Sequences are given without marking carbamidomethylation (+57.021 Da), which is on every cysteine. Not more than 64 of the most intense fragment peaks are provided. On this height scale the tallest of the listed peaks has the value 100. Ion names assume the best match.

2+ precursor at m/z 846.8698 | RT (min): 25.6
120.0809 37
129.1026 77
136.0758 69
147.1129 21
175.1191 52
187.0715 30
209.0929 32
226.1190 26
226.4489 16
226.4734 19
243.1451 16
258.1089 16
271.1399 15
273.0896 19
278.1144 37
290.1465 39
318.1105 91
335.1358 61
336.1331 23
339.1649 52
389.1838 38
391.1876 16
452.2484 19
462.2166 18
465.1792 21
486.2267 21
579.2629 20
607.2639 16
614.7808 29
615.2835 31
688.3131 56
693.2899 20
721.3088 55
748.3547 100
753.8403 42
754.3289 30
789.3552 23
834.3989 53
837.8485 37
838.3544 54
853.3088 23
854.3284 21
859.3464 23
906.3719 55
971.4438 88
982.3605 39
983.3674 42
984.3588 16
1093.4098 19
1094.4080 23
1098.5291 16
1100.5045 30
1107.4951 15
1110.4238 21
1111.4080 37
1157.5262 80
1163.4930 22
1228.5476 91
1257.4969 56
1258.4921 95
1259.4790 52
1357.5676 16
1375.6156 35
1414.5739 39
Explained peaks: 175.12 y(1) +R | 290.15 y(2) +D | 607.26 y(5) +TSE | 721.31 y(6) +N | 834.40 y(7) +I | 971.44 y(8) +H | 486.23 y(8)²⁺ | 1100.50 y(9) +E | 1157.53 y(10) +G | 579.26 y(10)²⁺ | 1228.55 y(11) +A | 614.78 y(11)²⁺ | 1375.62 y(12) +F | 688.31 y(12)²⁺ | 753.84 y(13)²⁺ +M | 789.36 y(14)²⁺ +A | 187.07 b(2) +DA | 318.11 b(3) +M | 465.18 b(4) +F | 859.35 b(8) | 1257.50 b(12)-NH3 | 693.29 b(13)-H2O²⁺ | 837.85 p-H2O²⁺ | 838.35 p-NH3²⁺ | 258.11 internal-AGE | 120.08 Imm-F | 615.28 y(11)²⁺ M+1
What it could be:
1. DAMFAGEHINTSEDR (very strong)
Modified residues: none | Elemental formula: C69H105N21O27S | Intensity explained: 48% | Order not shown by the fragments: T11-E13

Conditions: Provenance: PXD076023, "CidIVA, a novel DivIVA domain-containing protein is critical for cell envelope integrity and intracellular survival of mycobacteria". Sample details: organism: Mycobacterium smegmatis; material: cell lysate immunoprecipitate; treatment: anti-FLAG pull-down; time: 12 h growth. Proteins were proteolysed with trypsin. Peptides were fragmented with HCD and the spectra were recorded on orbitrap.